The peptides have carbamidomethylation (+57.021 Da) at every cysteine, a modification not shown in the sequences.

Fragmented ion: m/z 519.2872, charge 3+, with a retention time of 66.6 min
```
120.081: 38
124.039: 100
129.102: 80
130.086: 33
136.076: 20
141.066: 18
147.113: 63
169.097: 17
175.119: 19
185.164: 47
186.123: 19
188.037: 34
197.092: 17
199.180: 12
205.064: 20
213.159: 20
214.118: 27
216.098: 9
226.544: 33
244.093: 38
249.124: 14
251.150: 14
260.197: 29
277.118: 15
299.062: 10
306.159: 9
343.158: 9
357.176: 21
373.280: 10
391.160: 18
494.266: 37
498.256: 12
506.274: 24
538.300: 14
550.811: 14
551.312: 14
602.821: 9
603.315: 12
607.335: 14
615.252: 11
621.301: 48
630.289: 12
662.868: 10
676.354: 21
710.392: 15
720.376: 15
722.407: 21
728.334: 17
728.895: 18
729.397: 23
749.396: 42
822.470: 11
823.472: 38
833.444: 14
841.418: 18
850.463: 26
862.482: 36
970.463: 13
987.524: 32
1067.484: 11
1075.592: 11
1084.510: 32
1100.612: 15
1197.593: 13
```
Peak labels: 147.113 (y1 +K) | 260.197 (y2 +I) | 373.280 (y3 +I) | 722.407 (y6 +YAD) | 850.463 (y7 +Q) | 987.524 (y8 +H) | 494.266 (y8²⁺) | 1100.612 (y9 +L) | 550.811 (y9²⁺) | 728.895 (y12²⁺ +NEL) | 214.118 (b2 +VN) | 343.158 (b3 +E) | 129.102 (y1-H2O) | 130.086 (y1-NH3) | 833.444 (y7-NH3) | 662.868 (y11-H2O²⁺) | 720.376 (y12-NH3²⁺) | 197.092 (b2-NH3) | 186.123 (a2) | 357.176 (internal NEL) | 136.076 (immonium Y) | 551.312 (y9²⁺ 13C) | 729.397 (y12²⁺ 13C)
Proposed sequence: VNELLHQYADIIK
Match confidence: 0.99
PTMs: none | Molecular formula: C71H114N18O21 | Precursor error: -0.5 ppm | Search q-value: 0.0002 | Organism: Fervidobacterium pennivorans | Measured neutral mass: 1554.840 Da | Order not fixed by the main ion series: Y8-D10
Apparently also in the isolation window: GM(+15.99)FENVLKDSIMR, charge 3, m/z 519.26; its peaks: 175.119 (y1) | 205.064 (b2) | 306.159 (y2) | 506.274 (y4) | 621.301 (y5) | 749.396 (y6) | 862.482 (y7) | 1075.592 (y9)

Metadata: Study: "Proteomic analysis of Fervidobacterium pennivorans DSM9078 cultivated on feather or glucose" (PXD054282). The sample under study is from Fervidobacterium pennivorans DSM 9078. Sample conditions: strain: DSM 9078; genome: CP003260. Digestion: trypsin. Which instrument? Orbitrap Exploris 480.